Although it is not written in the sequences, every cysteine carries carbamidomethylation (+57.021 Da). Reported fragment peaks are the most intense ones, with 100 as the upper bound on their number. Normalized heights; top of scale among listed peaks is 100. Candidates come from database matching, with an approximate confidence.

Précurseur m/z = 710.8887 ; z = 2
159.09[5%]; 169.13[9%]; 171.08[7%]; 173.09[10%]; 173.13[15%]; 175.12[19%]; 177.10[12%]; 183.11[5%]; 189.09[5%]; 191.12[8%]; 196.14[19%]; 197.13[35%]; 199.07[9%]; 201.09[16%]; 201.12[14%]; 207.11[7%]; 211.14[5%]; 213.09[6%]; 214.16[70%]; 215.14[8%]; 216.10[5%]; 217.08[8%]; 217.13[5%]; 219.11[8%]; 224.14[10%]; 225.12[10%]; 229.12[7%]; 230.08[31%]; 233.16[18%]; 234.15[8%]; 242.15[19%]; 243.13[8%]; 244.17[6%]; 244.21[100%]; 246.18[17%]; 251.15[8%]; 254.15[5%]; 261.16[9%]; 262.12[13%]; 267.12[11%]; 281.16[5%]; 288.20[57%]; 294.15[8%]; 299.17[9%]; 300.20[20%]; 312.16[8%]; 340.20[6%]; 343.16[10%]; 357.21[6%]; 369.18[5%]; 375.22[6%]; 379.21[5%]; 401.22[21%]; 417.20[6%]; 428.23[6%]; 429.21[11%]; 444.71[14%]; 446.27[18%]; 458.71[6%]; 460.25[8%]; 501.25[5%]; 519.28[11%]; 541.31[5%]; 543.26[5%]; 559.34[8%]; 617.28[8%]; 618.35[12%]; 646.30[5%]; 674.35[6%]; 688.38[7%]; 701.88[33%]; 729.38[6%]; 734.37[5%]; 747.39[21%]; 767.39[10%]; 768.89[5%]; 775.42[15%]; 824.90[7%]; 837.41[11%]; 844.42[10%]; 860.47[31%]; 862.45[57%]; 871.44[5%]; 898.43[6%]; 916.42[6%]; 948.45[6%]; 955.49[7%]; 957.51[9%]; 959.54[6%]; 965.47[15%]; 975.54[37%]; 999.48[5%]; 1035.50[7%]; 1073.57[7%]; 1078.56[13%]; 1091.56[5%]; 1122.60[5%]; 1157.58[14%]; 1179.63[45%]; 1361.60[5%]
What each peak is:
| m/z | ion |
|---|---|
| 246.18 | y2 +VK |
| 375.22 | y3 +E |
| 446.27 | y4 +A |
| 559.34 | y5 +I |
| 688.38 | y6 +E |
| 775.42 | y7 +S |
| 862.45 | y8 +S |
| 975.54 | y9 +I |
| 1122.60 | y10 +F |
| 1179.63 | y11 +G |
| 242.15 | b2 +QI |
| 299.17 | b3 +G |
| 357.21 | y3-H2O |
| 379.21 | y7-H2O²⁺ |
| 224.14 | b2-H2O |
| 225.12 | b2-NH3 |
| 281.16 | b3-H2O |
| 428.23 | b4-H2O |
| 429.21 | b4-NH3 |
| 541.31 | b5-H2O |
| 844.42 | b8-H2O |
| 957.51 | b9-H2O |
| 1157.58 | b11-H2O |
| 214.16 | a2 |
| 701.88 | precursor-H2O²⁺ |
| 417.20 | int(ISSE) |
Peptide: QIGFISSEIAEVK (99%)
Formula: C64H105N15O21
Precursor mass error: +1.3 ppm
Matched intensity: 34%
Cleavages seen: 10 of 12
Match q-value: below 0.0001
From protein: RhoGAP domain containing protein (EHI_153150, C4LSA7)
Position in protein: 114-126
Taxon: Entamoeba histolytica
Neutral mass: 1419.763 Da
Probable second peptide in the scan: DNIIQYVDGVER (2+, m/z 710.86): y1 175.12, b2 230.08, b3 343.16, y4 460.25, y6 674.35, y7 837.41, y8 965.47, y9 1078.56

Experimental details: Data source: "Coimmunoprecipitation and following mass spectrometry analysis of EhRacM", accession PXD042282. Material from Entamoeba histolytica HM-1:IMSS was analysed. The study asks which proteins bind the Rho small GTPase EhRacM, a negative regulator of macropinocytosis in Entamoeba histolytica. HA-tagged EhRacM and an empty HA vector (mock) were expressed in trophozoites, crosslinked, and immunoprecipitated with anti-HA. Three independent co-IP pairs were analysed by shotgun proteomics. Recorded for this sample: strain: HM-1:IMSS; material: trophozoites; genotype: HA-EhRacM overexpression; treatment: DSP crosslinking; medium: BIS medium; extract: anti-HA co-immunoprecipitation eluate. The peptides result from digestion with trypsin. Spectra were acquired on Orbitrap Fusion Lumos.